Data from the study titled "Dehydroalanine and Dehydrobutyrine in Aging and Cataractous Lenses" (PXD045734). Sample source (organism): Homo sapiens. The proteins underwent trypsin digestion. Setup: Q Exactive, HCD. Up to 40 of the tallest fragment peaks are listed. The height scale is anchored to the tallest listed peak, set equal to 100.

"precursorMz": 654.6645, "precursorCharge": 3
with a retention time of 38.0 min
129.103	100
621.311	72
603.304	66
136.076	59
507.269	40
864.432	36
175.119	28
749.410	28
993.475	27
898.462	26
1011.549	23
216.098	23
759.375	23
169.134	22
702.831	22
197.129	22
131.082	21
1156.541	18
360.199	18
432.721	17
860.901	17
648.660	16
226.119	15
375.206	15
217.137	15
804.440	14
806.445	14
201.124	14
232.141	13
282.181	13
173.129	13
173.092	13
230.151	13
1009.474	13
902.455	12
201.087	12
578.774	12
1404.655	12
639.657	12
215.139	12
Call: [Carbamidomethyl]-TGTKITFYEDKNFQGR, probable, 85%
Mods: carbamidomethylation on the N-terminus
Error: +3.8 ppm
Explained intensity: 60%
Backbone bonds with an ion: 13 of 15
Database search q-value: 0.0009
Measured neutral mass: 1960.972 Da
Fragment assignments:
131.082 a1
136.076 Y immonium
175.119 y1
197.129 int IT-H2O
215.139 int IT
216.098 b2
230.151 int TK
232.141 y2
360.199 y3
375.206 y6++
432.721 y7++
507.269 y4
578.774 y9++
621.311 y5
648.660 precursor-H2O+++
702.831 y11++
749.410 y6
759.375 y12++
806.445 b7
864.432 y7
902.455 y15++
993.475 y8
1156.541 y9
1404.655 y11